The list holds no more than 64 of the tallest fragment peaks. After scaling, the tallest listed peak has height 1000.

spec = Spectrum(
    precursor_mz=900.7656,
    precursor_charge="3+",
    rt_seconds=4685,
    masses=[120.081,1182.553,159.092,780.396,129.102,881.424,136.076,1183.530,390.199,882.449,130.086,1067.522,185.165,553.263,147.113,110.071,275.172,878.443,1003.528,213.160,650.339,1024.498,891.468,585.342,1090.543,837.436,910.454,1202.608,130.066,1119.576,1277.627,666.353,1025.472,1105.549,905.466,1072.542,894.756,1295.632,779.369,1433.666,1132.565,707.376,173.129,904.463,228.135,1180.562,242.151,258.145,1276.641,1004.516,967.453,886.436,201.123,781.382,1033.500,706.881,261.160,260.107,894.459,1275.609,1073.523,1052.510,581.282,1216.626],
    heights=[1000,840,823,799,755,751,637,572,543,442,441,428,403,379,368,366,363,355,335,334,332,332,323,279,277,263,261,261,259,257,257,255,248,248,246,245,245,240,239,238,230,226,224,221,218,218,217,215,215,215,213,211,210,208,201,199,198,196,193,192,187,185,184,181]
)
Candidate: LVMQLN(deam)GFVEGSEIDWTNLYDQK (very likely)
Modified residues: deamidation on N6
Chemical formula: C121H182N28O40S
Intensity explained: 59%
Backbone bonds with an ion: 16 of 22
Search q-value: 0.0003
Order not fixed by the main ion series: L1-V2, M3-L5, N6-F8, G11-S12
Assigned peaks: Imm-F 120.081 | y1-H2O 129.102 | y1-NH3 130.086 | Imm-Y 136.076 | y1 147.113 | Imm-W 159.092 | a2 185.165 | b2 213.160 | internal-NL 228.135 | internal-QL 242.151 | y2-NH3 258.145 | internal-MQ 260.107 | y2 275.172 | y3 390.199 | y4 553.263 | b5 585.342 | y5 666.353 | y6 780.396 | y7 881.424 | b8-H2O 886.436 | prec-H2O+++ 894.756 | b8 904.463 | b8 isotope 905.466 | b9 1003.528 | y8 1067.522 | b10 1132.565 | y9 1182.553 | b12 1276.641 | y10-H2O 1277.627 | y10 1295.632

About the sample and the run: The sample was obtained from Scophthalmus maximus. Experimental condition: material: liver lipid droplets; time: 48 hours post-injection; treatment: PBS injection (control). Proteins were cut into peptides with trypsin. The fragmentation method was HCD, and the measurements were made on Q Exactive HF.